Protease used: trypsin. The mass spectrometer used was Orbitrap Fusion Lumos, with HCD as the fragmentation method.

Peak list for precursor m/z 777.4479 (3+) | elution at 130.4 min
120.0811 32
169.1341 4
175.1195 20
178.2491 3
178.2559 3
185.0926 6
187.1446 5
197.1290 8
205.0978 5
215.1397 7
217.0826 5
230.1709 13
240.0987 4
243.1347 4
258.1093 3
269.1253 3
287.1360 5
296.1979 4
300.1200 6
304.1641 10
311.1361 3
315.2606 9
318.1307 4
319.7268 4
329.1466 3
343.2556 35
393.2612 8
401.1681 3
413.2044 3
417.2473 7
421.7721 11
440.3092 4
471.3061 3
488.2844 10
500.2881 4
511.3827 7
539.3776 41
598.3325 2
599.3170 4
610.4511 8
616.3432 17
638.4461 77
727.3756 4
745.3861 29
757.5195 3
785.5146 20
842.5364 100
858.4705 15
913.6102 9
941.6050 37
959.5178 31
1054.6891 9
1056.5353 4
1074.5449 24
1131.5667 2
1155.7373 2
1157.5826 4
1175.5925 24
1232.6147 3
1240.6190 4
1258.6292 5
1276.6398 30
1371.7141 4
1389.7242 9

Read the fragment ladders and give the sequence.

The precursor ion at m/z 777.4479 carries charge 3+, so its neutral mass is 2329.322 Da.

Beginning at water plus a proton (19.018), read the y ions from the C-terminus:
y1 175.1195: +156.1017 = R
y2 304.1641: +129.0446 = E
y3 417.2473: +113.0832 = L/I
y4 488.2844: +71.0371 = A
y5 616.3432: +128.0588 = Q
y6 745.3861: +129.0429 = E
y7 858.4705: +113.0844 = L/I
y8 959.5178: +101.0473 = T
y9 1074.5449: +115.0271 = D
y10 1175.5925: +101.0476 = T
y11 1276.6398: +101.0473 = T
y12 1389.7242: +113.0844 = L/I
Gap from the last y ion to MH+: 940.60 = residues not identified by this step

The b series is read from the N-terminus and starts from a proton (1.007):
b1 343.2556: +342.2483 = L/I with the terminal +229.16
b2 440.3092: +97.0536 = P
b3 539.3776: +99.0684 = V
b4 638.4461: +99.0685 = V
b5 785.5146: +147.0685 = F
b6 842.5364: +57.0218 = G
b7 941.6050: +99.0686 = V
b8 1054.6891: +113.0841 = L/I
b9 1155.7373: +101.0482 = T

Spectrum assigned to (+229.16)-LPVVFGVLTTDTIEQAIER (calc. 2329.310 Da). Note that the steps do not separate L from I.

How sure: 99%
Fragment annotation:
  120.0811 imm F
  169.1341 PV-CO internal
  175.1195 y1
  187.1446 LT-CO internal
  197.1290 PV internal
  205.0978 FG internal
  215.1397 LT internal
  217.0826 TD internal
  230.1709 whole tag
  240.0987 EQ-H2O internal
  243.1347 IE internal
  258.1093 EQ internal
  287.1360 y2-NH3
  296.1979 PVV internal
  300.1200 TTD-H2O internal
  304.1641 y2
  311.1361 EQA-H2O internal
  315.2606 a1
  318.1307 TTD internal
  329.1466 EQA internal
  343.2556 b1
  417.2473 y3
  440.3092 b2
  488.2844 y4
  500.2881 PVVFG internal
  511.3827 a3
  539.3776 b3
  598.3325 y5-H2O
  599.3170 y5-NH3
  610.4511 a4
  616.3432 y5
  638.4461 b4
  727.3756 y6-H2O
  745.3861 y6
  757.5195 a5
  785.5146 b5
  842.5364 b6
  858.4705 y7
  913.6102 a7
  941.6050 b7
  959.5178 y8
  1054.6891 b8
  1056.5353 y9-H2O
  1074.5449 y9
  1155.7373 b9
  1157.5826 y10-H2O
  1175.5925 y10
  1258.6292 y11-H2O
  1276.6398 y11
  1371.7141 y12-H2O
  1389.7242 y12